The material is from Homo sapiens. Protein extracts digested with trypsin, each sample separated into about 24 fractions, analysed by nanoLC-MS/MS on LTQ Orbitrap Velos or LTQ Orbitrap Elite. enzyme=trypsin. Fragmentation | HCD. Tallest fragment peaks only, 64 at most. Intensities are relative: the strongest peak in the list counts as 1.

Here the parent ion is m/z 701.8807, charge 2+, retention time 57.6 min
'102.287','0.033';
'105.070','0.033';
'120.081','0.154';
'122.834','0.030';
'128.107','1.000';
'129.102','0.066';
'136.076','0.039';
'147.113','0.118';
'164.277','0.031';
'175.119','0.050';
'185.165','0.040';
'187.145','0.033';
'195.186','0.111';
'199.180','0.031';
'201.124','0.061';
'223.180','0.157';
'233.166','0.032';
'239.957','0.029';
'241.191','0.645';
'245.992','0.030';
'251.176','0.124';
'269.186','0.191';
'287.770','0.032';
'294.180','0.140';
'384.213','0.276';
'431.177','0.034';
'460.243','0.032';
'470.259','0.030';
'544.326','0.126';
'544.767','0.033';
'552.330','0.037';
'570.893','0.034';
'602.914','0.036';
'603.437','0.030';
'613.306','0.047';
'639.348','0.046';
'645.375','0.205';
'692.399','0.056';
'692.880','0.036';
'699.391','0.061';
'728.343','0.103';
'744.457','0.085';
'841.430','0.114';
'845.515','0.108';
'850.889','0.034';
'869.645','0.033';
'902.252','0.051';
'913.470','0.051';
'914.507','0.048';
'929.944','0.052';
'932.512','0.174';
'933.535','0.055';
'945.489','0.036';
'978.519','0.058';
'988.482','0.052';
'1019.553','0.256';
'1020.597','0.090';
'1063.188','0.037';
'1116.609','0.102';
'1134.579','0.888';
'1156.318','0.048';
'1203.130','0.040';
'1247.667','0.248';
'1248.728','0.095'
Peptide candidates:
1. [Acetyl]-LLDSSTVTHLFK, 99%
Chemical formula: C64H103N15O20; Bond coverage: 8 of 11; From protein: Proteasome subunit alpha type-6 (PSMA6, P60900); Protein positions: 60-71; Measured neutral mass: 1401.747 Da
Peak annotations:
- imm F, 120.081
- a1, 128.107
- y1-H2O, 129.102
- y1, 147.113
- TV internal, 201.124
- a2, 241.191
- b2-H2O, 251.176
- b2, 269.186
- y2, 294.180
- b3, 384.213
- y4, 544.326
- y5, 645.375
- prec-H2O++, 692.880
- b8-H2O, 841.430
- y8-H2O, 914.507
- y8, 932.512
- y9, 1019.553
- y10, 1134.579
- y11, 1247.667